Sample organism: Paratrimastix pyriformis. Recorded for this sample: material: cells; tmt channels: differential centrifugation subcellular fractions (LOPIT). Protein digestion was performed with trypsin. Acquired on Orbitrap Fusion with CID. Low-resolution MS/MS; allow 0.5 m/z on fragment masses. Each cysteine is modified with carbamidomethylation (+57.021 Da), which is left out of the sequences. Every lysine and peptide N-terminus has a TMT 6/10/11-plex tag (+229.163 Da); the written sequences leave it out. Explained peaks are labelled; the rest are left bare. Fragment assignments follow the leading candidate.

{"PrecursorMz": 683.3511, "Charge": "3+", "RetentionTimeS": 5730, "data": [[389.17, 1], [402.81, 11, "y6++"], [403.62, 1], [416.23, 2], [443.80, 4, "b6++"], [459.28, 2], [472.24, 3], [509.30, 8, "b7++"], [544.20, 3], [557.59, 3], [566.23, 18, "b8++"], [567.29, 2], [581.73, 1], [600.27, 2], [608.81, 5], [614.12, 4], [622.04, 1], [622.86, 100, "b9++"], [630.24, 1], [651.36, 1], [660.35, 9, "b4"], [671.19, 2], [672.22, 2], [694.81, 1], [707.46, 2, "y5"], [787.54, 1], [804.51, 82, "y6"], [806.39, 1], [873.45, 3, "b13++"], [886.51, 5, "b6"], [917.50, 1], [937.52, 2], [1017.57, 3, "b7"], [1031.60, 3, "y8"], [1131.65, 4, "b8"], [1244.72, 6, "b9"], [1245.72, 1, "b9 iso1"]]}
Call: TQSNPEMNIPYQLQR
P(correct): 99%
PTMs: only the fixed ones; Chemical formula: C85[13C]4H143N24[15N]O28S; Monoisotopic mass: 2047.0360 Da; Precursor error: -2.2 ppm; Matched intensity: 86%; Backbone bonds with an ion: 7 of 14; Protein: Ubiquitin carboxyl-terminal hydrolase 47 (PAPYR_2406, A0ABQ8UQC4); Species: Paratrimastix pyriformis; Residues whose order the peaks leave open: T1-N4, P5-E6, Y11-L13, Q14-R15